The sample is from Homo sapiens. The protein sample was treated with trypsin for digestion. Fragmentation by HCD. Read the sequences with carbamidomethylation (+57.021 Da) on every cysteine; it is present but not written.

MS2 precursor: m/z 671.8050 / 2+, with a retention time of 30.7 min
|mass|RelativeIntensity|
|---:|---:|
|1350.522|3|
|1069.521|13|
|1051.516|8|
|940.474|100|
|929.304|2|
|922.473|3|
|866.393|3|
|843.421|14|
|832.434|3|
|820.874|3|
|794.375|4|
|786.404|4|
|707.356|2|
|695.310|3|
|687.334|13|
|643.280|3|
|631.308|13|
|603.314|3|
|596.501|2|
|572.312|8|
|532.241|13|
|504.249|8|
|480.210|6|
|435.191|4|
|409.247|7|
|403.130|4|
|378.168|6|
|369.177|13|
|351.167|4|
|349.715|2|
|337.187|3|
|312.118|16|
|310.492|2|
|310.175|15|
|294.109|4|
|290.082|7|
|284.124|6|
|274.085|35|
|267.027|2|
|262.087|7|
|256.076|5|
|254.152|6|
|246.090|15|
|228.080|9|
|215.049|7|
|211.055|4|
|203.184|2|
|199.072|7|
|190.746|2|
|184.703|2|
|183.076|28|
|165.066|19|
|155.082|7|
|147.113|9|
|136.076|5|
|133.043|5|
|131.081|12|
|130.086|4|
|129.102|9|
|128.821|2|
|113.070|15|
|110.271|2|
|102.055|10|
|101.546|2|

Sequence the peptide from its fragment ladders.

For the precursor at m/z 671.8050 in charge state 2+, the neutral mass is 1341.595 Da.

The y ladder begins at 19.018 (water plus a proton) and is read from the C-terminus:
y1 147.113: +128.095 = K
y2 310.175: +163.062 = Y
y3 409.247: +99.072 = V
y4 572.312: +163.065 = Y
y5 687.334: +115.022 = D
y6 786.404: +99.070 = V
y7 843.421: +57.017 = G
y8 940.474: +97.053 = P
y9 1069.521: +129.047 = E
Step from the final y ion to the whole peptide (MH+): 273.08 = a stretch that the mass alone does not identify

Starting from a proton (1.007), the b series reads from the N-terminus:
b? 274.085: +273.078 = a stretch that the mass alone does not identify
b? 403.130: +129.045 = E

Combined: [273.078]EPGVDYVYK. These steps give only the mass of each gap.

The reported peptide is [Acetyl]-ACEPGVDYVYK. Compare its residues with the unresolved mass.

- [Acetyl]-AC[Carbamidomethyl]: calculated 273.078, observed 273.078
Its calculated mass is 1341.591 Da, and the precursor gives 1341.595.

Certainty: confident
Peak annotations:
y1	147.113
y2	310.175
y3	409.247
y4	572.312
y5	687.334
y6	786.404
y7	843.421
y8	940.474
y9	1069.521
b2	274.085
b3	403.130
y1-H2O	129.102
y1-NH3	130.086
y8-H2O	922.473
y9-H2O	1051.516
b2-H2O	256.076
a2	246.090
internal PG	155.082
internal PGV	254.152
internal CE-CO	262.087
internal EPG	284.124
internal CE	290.082
internal PGVD	369.177
internal VDY	378.168
internal PGVDY	532.241
internal PGVDYV	631.308
immonium E	102.055
immonium C(cam)	133.043
immonium Y	136.076